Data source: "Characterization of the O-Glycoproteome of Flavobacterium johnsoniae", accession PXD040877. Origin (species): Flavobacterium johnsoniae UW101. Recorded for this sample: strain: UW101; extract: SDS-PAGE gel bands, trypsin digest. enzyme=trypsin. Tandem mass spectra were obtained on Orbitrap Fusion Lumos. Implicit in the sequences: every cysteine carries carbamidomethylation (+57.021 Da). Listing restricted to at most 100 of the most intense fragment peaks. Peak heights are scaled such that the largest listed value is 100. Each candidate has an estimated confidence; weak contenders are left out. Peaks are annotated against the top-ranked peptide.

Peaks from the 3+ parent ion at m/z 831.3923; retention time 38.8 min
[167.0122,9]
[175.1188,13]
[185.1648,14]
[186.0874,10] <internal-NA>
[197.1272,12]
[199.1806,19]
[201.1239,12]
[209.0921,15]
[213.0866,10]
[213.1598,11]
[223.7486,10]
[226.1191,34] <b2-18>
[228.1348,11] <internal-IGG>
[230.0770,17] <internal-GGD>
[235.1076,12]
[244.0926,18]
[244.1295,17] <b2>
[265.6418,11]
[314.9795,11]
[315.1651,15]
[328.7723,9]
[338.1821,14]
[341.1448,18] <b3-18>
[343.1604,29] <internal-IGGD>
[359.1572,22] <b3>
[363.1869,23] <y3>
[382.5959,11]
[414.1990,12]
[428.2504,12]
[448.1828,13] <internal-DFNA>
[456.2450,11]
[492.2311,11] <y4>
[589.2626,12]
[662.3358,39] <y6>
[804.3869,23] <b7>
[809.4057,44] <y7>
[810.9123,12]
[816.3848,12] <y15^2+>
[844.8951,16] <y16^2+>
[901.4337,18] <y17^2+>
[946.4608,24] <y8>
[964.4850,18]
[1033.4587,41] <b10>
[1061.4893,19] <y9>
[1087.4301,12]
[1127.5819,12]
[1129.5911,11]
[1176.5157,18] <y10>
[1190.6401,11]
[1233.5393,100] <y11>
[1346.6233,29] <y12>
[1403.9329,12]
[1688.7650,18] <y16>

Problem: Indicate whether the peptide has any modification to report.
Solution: No.

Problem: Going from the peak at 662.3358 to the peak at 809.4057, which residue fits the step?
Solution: The gap is 147.0699, which matches phenylalanine (F), residue mass 147.0684.

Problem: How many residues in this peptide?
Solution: It contains 23 residues.

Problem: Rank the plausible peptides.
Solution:
1. DKDFNAIGGDLIGDDHFGLESEK	0.99

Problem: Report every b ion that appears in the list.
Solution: b2, b3, b7 and b10.

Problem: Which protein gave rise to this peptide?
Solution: Hypothetical lipoprotein (Fjoh_0823, A5FLQ8), residues 23 to 45.

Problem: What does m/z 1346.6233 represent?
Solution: The identity of the m/z 1346.6233 peak is y12: the last 12 residues (IGDDHFGLESEK), charge 1+.

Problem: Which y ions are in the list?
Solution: y3, y4, y6, y7, y8, y9, y10, y11, y12, y15, y16 and y17.